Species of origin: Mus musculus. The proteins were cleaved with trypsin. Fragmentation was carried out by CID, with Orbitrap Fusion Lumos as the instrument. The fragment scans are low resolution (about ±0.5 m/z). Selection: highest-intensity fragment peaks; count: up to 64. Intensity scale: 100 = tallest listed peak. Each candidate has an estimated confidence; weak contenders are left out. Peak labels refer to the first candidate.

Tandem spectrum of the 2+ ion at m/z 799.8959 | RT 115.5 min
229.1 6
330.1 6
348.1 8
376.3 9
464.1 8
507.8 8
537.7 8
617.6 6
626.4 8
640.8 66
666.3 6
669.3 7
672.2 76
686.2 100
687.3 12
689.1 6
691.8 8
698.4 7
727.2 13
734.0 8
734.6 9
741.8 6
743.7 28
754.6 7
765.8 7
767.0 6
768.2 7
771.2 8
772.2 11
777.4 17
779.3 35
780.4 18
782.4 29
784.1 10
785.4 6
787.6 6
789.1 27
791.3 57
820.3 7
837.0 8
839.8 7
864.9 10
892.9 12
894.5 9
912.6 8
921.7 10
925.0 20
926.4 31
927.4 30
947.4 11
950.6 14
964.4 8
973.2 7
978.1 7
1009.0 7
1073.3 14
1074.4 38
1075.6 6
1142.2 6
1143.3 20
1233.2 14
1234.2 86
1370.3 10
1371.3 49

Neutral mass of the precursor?
Taking the proton mass 1.00728 off the m/z and then multiplying by 2 gives 1597.777 Da.

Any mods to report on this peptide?
Yes, the peptide bears a TMT 6/10/11-plex tag on the N-terminus and carbamidomethylation on C8.

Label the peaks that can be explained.
229.1 is y2+ +PL, 820.3 is y6+, 666.3 is b4+, 779.3 is b5+ +L, 926.4 is b6+ +F, 1370.3 is b9+ +FC[Carbamidomethyl]H, 686.2 is b9++, 348.1 is y3-H2O+, 1073.3 is b7+ or y9-H2O+, 780.4 is b5+ M+1

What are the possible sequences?
[TMT6plex]-DYTGLFFC[Carbamidomethyl]HPL
Estimated confidence: 0.98
Alternatives: n/a

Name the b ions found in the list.
b4, b5, b6 and b9.

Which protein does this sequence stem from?
Cadherin-17 (Cdh17, Q9R100), residues 669 to 679.

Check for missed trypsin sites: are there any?
Count: 0.